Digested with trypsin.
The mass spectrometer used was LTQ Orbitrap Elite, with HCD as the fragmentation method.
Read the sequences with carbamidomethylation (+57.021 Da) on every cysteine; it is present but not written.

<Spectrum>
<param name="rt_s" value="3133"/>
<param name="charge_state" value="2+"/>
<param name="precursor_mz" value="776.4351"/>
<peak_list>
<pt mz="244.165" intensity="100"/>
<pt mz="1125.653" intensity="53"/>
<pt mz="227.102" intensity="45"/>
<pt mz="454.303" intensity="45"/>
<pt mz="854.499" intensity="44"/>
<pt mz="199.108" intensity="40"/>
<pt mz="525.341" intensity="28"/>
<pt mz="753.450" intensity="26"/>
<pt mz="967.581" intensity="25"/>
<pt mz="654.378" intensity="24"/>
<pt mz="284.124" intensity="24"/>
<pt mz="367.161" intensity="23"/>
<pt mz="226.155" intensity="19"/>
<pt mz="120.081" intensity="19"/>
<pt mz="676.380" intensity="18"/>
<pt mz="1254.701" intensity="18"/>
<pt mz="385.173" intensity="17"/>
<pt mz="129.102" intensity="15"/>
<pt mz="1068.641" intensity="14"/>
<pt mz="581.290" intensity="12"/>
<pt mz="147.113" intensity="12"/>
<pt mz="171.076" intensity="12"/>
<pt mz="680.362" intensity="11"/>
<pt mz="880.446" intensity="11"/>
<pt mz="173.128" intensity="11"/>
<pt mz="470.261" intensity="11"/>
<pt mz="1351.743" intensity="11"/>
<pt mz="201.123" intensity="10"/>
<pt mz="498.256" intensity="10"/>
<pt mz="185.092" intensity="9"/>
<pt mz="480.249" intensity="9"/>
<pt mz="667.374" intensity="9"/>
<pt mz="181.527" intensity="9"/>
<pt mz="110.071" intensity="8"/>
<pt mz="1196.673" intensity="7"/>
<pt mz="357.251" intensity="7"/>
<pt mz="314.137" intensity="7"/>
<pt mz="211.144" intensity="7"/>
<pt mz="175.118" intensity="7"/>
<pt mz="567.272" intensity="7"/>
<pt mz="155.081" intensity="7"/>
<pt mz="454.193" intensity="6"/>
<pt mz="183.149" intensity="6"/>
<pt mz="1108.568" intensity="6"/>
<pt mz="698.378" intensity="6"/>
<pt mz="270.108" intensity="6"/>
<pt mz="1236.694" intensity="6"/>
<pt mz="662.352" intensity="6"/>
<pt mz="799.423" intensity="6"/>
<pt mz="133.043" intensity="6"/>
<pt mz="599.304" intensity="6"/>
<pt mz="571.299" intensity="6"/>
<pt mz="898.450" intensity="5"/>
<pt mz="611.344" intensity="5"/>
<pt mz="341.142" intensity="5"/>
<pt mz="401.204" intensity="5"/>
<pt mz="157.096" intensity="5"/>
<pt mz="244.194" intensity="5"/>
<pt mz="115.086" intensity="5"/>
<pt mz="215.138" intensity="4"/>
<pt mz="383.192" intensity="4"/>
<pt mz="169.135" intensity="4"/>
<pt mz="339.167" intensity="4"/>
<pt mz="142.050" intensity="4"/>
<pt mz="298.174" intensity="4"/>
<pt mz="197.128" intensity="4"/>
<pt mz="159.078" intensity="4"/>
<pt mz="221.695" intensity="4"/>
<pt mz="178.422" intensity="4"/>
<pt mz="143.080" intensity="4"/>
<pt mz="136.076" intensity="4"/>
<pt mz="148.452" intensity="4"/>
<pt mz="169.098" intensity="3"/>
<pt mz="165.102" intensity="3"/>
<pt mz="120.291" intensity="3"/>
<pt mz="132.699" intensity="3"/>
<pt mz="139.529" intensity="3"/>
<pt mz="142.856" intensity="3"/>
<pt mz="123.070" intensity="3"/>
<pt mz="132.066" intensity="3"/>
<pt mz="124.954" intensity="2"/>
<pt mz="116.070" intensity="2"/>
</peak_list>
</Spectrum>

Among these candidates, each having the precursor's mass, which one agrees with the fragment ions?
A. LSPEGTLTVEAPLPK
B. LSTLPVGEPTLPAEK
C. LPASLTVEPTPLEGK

Answer: A

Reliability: secure, 99%
Assigned peaks:
129.102,y1-H2O
147.113,y1
157.096,internal SP-CO
159.078,internal GT
169.098,internal AP
173.128,a2
183.149,internal PL-CO
185.092,internal SP
197.128,internal TL-H2O
199.108,internal PE-CO
201.123,b2
211.144,internal PL
215.138,internal TL
226.155,y2-H2O
227.102,internal PE
244.165,y2
284.124,internal PEG
298.174,b3
314.137,internal SPE
357.251,y3
385.173,internal PEGT
401.204,internal EGTL
454.303,y4
498.256,internal PEGTL
525.341,y5
567.272,b6-H2O
599.304,internal PEGTLT
654.378,y6
667.374,y13-H2O^2
676.380,y13^2
680.362,b7-H2O
698.378,b7
753.450,y7
799.423,b8
854.499,y8
967.581,y9
1068.641,y10
1125.653,y11
1236.694,y12-H2O
1254.701,y12
1351.743,y13